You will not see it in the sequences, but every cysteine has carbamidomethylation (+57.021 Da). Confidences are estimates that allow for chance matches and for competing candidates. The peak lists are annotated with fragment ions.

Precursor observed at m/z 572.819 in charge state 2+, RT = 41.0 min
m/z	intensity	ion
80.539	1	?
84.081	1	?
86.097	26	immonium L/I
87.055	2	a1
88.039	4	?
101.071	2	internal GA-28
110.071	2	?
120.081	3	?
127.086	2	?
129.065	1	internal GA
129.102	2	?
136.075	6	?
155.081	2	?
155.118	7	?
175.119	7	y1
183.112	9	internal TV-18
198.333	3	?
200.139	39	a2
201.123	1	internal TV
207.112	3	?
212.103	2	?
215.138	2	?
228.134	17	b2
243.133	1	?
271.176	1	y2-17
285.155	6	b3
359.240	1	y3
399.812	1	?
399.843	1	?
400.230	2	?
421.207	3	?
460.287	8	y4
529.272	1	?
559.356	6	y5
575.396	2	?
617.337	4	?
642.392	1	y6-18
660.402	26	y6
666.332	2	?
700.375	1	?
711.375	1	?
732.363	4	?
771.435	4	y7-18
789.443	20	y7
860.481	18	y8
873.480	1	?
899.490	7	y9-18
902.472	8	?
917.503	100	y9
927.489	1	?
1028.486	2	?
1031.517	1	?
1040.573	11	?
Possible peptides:
* NLGAETVTAIR (99%)
PTMs: none
Theoretical neutral mass: 1143.6248 Da
Explained intensity: 77%
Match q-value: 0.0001
Protein match: TMF_TATA_bd domain-containing protein (A0A3Q0KU06)
Probable co-eluting peptide: AYGPGLEGGFTHEPQR [z=3] - y3 at 400.230, y4 at 529.272, y5 at 666.332, y9 at 1028.486

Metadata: Organism of origin: Schistosoma mansoni. Conditions of this sample: material: esophageal fragment of adult worm; time: adult, 45 days after mouse infection. Proteins were cut into peptides with trypsin. Mass spectrometer used: Q Exactive HF.